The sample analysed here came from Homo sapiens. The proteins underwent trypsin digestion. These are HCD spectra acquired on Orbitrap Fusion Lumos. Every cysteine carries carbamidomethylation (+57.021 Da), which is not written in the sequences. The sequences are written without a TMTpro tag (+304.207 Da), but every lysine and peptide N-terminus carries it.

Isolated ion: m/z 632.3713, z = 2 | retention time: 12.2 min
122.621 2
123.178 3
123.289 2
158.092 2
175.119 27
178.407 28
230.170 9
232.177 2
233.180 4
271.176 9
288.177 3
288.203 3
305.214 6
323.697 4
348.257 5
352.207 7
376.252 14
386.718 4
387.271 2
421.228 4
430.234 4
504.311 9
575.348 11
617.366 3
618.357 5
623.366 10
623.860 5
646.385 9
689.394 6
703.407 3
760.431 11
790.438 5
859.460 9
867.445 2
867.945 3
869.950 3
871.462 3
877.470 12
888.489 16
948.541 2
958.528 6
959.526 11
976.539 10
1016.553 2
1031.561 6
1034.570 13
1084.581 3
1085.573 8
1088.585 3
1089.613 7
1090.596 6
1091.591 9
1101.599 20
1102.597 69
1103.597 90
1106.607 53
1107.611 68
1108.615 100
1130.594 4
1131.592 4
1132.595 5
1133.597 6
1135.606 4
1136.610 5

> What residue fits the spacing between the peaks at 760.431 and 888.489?
The gap equals 128.058 and corresponds to glutamine (Q), which has a residue mass of 128.059.

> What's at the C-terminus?
Arginine, i.e. R.

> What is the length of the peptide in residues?
10 amino acid residues.

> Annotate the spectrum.
y1 +R at 175.12 | y2 +L at 288.20 | y3 +V at 387.27 | y6 +GSS at 618.36 | y7 +A at 689.39 | y8 +A at 760.43 | y9 +Q at 888.49 | b1 +A at 376.25 | b2 +Q at 504.31 | b3 +A at 575.35 | b4 +A at 646.39 | b5 +G at 703.41 | b6 +S at 790.44 | b7 +S at 877.47 | b8 +V at 976.54 | b9 +L at 1089.61 | y1-17 at 158.09 | y2-17 at 271.18 | y9-17 at 871.46 | b7-18 at 859.46 | b8-18 at 958.53 | a1 at 348.26 | a8 at 948.54 | precursor-18^2 at 623.37 | precursor-17^2 at 623.86 | cleaved tag at 305.21

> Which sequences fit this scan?
AQAAGSSVLR
Est. probability: 0.99

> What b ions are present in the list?
b1, b2, b3, b4, b5, b6, b7, b8 and b9.